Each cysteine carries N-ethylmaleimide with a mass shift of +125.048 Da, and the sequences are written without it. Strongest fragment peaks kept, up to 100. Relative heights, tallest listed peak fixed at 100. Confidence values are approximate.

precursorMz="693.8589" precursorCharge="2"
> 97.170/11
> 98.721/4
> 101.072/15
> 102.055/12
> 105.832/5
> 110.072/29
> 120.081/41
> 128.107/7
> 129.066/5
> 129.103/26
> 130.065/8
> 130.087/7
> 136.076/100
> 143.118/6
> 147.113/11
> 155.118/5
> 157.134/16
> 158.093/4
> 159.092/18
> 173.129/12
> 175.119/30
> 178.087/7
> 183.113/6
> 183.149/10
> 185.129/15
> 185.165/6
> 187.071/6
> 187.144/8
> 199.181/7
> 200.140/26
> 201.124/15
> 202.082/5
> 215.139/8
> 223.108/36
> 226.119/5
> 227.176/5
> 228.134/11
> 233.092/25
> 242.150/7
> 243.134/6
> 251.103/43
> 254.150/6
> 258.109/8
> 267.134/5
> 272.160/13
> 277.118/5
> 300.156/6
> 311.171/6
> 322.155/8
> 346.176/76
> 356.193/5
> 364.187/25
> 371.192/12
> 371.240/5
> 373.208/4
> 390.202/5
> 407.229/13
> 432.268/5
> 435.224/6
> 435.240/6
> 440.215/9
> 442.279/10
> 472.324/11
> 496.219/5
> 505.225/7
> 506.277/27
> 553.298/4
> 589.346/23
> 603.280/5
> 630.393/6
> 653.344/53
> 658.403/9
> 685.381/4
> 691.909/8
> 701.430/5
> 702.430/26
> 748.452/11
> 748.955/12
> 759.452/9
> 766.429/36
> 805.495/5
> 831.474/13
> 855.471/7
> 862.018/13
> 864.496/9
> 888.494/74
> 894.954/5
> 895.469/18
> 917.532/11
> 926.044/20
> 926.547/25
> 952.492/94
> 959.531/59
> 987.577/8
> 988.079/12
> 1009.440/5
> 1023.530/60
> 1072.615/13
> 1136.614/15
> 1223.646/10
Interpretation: YSLAGELFALM[+15.9949]R
Estimated probability: 0.99
Lower-ranked matches: none in contention
Formula: C63H99N15O18S
Calculated mass: 1385.7013 Da
Cleavages seen: 11 of 11
Protein match: Helicase with zinc finger, isoform B (Helz, Q9VUH9)
Location: 666-677
Measured neutral mass: 1385.703 Da
Ions assigned: 136.076 [immonium Y] | 346.176 [b3-H2O] | 888.494 [y8-CH4SO] | 1023.530 [y9] | 959.531 [y9-CH4SO] | 653.344 [y5] | 251.103 [b2] | 120.081 [immonium F] | 223.108 [a2] | 766.429 [y6] | 175.119 [y1] | 506.277 [y4] | 702.430 [y6-CH4SO] | 233.092 [b2-H2O] | 364.187 [b3] | 589.346 [y5-CH4SO] | 895.469 [y7] | 157.134 [int LA-CO] | 1136.614 [y10] | 185.129 [int LA] | 201.124 [int SL] | 101.072 [int AG-CO] | 1072.615 [y10-CH4SO] | 407.229 [a4] | 831.474 [y7-CH4SO] | 272.160 [int SLA] | 102.055 [immonium E] | 371.192 [int LAGE] | 173.129 [int SL-CO] | 1223.646 [y11] | 442.279 [y4-CH4SO] | 322.155 [y2] | 258.109 [int AGE] | 215.139 [int EL-CO] | 242.150 [int LAG] | 300.156 [int GEL] | 435.240 [y3] | 183.113 [int SL-H2O] | 254.150 [int SLA-H2O] | 243.134 [int EL] | 435.224 [b4] | 187.071 [int GE] | 129.066 [int AG] | 603.280 [b6-H2O] | 390.202 [int ELF] | 371.240 [y3-CH4SO] | 158.093 [y1-NH3]

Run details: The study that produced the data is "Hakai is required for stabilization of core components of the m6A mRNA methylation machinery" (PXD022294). Biological source: Drosophila melanogaster. Sample details: strain: S2R+; material: cells; genotype: control knockdown (lacZ dsRNA). The digestion used trypsin. Spectra were recorded on Q Exactive Plus using HCD fragmentation.